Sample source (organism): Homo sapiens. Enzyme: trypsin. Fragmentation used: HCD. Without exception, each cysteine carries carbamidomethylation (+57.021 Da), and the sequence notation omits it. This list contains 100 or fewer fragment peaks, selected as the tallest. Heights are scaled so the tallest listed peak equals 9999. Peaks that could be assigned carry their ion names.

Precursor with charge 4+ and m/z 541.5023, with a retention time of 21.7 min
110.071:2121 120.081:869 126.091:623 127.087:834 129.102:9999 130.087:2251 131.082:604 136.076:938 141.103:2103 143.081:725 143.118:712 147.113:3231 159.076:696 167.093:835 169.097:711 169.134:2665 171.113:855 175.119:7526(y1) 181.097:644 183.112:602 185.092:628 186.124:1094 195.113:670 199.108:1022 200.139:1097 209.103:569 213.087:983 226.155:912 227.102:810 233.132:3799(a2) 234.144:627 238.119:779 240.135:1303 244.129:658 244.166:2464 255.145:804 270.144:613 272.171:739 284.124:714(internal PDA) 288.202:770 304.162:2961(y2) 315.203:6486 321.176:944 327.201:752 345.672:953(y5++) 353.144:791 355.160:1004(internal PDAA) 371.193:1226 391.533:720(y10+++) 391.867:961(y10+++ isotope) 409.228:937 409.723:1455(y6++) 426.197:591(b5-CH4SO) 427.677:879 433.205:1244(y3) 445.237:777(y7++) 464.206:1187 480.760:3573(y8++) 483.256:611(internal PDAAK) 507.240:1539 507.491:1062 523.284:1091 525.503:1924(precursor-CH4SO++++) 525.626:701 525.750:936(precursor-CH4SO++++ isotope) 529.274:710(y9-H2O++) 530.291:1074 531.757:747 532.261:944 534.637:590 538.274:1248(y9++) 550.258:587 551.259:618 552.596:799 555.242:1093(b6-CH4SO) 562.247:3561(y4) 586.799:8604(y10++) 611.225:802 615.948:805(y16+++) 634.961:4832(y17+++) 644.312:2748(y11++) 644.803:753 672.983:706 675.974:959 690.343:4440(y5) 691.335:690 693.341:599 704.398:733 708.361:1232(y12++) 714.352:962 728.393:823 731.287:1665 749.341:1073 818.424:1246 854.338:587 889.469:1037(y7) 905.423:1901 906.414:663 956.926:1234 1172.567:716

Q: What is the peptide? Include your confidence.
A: M(+15.99)LGGDEEKDPDAAKKEEER (prob. 99%)

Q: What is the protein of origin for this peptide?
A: Complexin-1 (CPLX1, O14810), residues 19 to 37.

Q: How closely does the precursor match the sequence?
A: The expected m/z is 541.5022, making the error +0.2 ppm.

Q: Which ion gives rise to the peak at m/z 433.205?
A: The ion at m/z 433.205 is y3, corresponding to the last 3 residues (EER), charge 1+.